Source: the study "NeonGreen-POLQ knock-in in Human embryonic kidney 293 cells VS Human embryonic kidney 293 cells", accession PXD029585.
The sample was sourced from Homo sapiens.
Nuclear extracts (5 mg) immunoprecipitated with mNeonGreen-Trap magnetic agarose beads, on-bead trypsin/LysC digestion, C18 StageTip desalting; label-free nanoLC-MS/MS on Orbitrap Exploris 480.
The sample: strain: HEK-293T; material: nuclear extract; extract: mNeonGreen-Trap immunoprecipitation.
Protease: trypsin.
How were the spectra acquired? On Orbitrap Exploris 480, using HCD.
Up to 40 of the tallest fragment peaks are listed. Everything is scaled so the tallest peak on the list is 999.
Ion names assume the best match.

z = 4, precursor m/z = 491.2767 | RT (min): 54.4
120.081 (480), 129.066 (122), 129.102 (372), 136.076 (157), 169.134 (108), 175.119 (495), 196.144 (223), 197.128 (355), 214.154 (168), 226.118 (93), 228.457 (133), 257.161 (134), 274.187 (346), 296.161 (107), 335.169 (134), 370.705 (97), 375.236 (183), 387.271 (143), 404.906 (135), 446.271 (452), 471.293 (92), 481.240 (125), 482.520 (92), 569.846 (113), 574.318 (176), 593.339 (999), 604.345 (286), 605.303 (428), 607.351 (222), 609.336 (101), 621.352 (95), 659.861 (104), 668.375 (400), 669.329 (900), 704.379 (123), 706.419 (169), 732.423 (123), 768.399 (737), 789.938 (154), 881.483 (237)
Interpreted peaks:
| m/z | ion |
|---|---|
| 175.12 | y1 |
| 274.19 | y2 |
| 387.27 | y3 |
| 605.30 | y5 |
| 704.38 | y6 |
| 604.35 | y10++ |
| 668.38 | y11++ |
| 732.42 | y12++ |
| 789.94 | y13++ |
| 574.32 | y15+++ |
| 257.16 | y2-NH3 |
| 659.86 | y11-NH3++ |
| 296.16 | b3-NH3 |
| 481.24 | b5-H2O |
| 609.34 | b6-H2O |
| 621.35 | b11-NH3++ |
| 214.15 | a2 |
| 136.08 | imm Y |
Assignment: QIAADKQYK[Trimethyl]GIVDCIVR
Certainty: good, 85%
Alternatives: something else - speculative, 15%
Modifications: trimethylation on K9 | Elemental formula: C87H148N24O25S | Monoisotopic mass: 1961.0768 Da | Mass error: +0.4 ppm | Intensity explained: 36% | Species: Homo sapiens | Order taken from the database: Q1-I2, Y8-I11, D13-C14